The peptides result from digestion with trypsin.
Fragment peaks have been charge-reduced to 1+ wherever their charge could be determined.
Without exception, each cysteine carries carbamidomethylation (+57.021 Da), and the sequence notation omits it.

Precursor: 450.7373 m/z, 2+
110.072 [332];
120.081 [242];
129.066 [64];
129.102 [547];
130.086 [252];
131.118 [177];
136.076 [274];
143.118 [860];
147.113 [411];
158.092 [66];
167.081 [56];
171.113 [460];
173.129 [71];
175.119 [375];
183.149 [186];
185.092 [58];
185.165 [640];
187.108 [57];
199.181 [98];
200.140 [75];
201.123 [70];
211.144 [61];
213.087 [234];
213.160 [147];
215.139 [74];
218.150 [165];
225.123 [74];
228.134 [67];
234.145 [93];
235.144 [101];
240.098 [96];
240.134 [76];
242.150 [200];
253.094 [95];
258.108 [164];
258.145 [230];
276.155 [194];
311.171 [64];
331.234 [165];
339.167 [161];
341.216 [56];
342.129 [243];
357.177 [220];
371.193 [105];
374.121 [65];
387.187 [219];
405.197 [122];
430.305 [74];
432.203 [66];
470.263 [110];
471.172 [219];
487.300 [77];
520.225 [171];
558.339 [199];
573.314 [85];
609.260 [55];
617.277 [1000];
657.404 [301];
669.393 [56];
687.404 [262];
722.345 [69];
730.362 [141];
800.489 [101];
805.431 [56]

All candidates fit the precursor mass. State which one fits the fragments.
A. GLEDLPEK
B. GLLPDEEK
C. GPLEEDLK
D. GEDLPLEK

B, i.e. GLLPDEEK. Counting the matched b and y ions gives 4 for A, 7 for B, 1 for C and 2 for D.

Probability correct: 99%
Peak labels: y1 = 147.11, y2 = 276.16, y3 = 405.20, y4 = 520.23, y5 = 617.28, y6 = 730.36, b2 = 171.11, y1-H2O = 129.10, y1-NH3 = 130.09, y2-H2O = 258.15, y3-H2O = 387.19, a2 = 143.12, int PDE = 342.13, int DEE = 374.12, int PDEE = 471.17